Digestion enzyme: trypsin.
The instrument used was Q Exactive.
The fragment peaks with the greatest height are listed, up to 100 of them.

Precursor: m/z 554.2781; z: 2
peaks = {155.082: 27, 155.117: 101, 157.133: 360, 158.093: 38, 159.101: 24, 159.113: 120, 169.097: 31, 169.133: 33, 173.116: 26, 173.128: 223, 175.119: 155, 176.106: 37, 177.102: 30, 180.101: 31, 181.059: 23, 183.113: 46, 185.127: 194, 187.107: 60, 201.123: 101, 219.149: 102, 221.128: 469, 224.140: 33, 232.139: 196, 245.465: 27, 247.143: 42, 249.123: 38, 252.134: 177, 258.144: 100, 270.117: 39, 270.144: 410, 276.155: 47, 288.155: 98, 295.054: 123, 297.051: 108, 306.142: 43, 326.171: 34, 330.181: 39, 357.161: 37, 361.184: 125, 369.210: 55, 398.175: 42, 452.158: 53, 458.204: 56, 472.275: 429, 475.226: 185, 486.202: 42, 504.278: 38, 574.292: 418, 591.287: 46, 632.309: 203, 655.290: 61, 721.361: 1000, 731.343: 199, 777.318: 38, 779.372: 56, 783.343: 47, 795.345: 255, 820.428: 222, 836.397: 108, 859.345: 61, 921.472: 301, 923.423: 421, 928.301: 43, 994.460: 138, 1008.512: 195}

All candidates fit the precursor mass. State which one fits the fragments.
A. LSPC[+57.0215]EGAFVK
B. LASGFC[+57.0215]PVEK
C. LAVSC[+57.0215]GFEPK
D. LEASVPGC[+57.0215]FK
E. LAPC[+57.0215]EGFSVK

Candidate B. Totals of matched b and y ions: 3 for A, 8 for B, 3 for C, 1 for D and 3 for E.

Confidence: 99%
Fragment matches:
- a2, 157.133
- b2, 185.127
- y2-18, 258.144
- y2, 276.155
- int PVE, 326.171
- int C[+57.0215]PV, 357.161
- int SGFC[+57.0215], 452.158
- y4, 472.275
- int C[+57.0215]PVE, 486.202
- y5, 632.309
- y6, 779.372
- y7, 836.397
- y8, 923.423
- y9, 994.460
Probable second peptide in the scan: VSTVFVNEGR (2+, m/z 554.29): y1 175.119, b2 187.107, y2 232.139, b3 288.155, y3 361.184, y4 475.226, y5 574.292, y6 721.361, y7 820.428, y8 921.472, y9 1008.512